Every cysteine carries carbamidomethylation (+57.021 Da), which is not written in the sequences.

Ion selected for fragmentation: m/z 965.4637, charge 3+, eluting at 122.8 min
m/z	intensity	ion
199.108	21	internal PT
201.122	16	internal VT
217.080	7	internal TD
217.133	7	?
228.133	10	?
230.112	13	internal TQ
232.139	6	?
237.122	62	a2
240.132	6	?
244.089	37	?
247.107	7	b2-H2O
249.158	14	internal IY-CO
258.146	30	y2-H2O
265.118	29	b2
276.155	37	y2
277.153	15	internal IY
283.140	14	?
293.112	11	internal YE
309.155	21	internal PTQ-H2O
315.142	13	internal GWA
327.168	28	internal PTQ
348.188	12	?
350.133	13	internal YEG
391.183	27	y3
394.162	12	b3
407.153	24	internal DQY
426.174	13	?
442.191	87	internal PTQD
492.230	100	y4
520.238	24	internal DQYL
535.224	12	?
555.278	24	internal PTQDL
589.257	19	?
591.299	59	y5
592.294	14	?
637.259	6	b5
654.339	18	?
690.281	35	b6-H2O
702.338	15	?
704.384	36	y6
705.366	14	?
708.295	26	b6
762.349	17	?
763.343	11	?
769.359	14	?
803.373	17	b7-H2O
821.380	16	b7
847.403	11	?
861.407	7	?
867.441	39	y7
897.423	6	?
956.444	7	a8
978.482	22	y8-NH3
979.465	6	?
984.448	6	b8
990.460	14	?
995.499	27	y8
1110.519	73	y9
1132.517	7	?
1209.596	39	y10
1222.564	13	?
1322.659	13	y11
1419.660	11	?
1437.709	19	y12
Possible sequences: {"TYEGWAIYFPTQDLVDQYLVTDEK": 0.99}
Chemical formula: C135H192N28O43 | Error: -0.2 ppm | Intensity explained: 77% | Bond coverage: 17 of 23 | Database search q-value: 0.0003 | Residues whose order the peaks leave open: T1-Y2, G4-W5, F9-Q12, E23-K24

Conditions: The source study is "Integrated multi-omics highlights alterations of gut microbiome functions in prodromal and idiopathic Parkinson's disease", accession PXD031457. Sample details: organism: human gut metagenome; material: feces. Proteins were proteolysed with trypsin. Source instrument: Q Exactive HF.